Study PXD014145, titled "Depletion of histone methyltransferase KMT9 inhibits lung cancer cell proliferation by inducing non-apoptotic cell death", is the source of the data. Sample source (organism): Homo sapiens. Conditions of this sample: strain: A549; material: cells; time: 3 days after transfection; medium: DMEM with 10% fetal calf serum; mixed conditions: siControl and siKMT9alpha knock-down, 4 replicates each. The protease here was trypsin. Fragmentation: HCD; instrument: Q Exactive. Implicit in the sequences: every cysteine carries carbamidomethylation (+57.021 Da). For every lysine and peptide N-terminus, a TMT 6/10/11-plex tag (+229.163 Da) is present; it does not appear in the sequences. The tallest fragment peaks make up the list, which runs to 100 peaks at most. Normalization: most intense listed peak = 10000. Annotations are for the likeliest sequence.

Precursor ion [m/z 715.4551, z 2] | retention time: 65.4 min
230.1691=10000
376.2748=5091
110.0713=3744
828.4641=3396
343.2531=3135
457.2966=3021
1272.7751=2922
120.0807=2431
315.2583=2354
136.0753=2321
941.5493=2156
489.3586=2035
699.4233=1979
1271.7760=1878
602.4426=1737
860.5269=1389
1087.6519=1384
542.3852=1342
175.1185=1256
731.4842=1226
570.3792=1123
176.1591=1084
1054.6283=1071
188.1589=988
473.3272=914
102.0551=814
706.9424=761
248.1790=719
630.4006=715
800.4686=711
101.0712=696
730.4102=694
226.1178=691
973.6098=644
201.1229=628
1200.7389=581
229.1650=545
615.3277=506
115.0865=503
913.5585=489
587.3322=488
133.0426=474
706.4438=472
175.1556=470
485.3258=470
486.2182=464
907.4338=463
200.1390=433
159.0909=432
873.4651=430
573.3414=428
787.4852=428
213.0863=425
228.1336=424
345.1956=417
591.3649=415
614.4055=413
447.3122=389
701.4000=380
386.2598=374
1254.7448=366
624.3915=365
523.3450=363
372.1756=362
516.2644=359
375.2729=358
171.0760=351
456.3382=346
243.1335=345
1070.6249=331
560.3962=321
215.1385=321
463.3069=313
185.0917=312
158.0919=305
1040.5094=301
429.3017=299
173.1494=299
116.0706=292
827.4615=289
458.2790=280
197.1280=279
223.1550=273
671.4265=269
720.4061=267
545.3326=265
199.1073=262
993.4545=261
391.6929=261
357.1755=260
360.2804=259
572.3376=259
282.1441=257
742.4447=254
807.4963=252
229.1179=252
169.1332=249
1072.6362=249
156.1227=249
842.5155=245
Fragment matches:
- 376.2748: y1
- 489.3586: y2
- 602.4426: y3
- 731.4842: y4
- 860.5269: y5
- 973.6098: y6
- 1087.6519: y7
- 343.2531: b1
- 457.2966: b2
- 570.3792: b3
- 699.4233: b4
- 828.4641: b5
- 941.5493: b6
- 1054.6283: b7
- 842.5155: y5-H2O
- 1070.6249: y7-NH3
- 315.2583: a1
- 429.3017: a2
- 542.3852: a3
- 671.4265: a4
- 800.4686: a5
- 913.5585: a6
- 706.4438: prec-H2O++
- 706.9424: prec-NH3++
- 357.1755: internal-NIE
- 372.1756: internal-IEE
- 486.2182: internal-NIEE
- 102.0551: E immonium
- 230.1691: intact tag
Match: LNIEELLK [confident, 99%]
Molecular formula: C60[13C]8H118N12[15N]2O18
Calculated mass: 1428.8958 Da
Bond coverage: 7 of 7
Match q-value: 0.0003
From protein: Protein ELYS (AHCTF1, Q8WYP5)
Protein positions: 903-910
Organism: Homo sapiens
Residues whose order the peaks leave open: none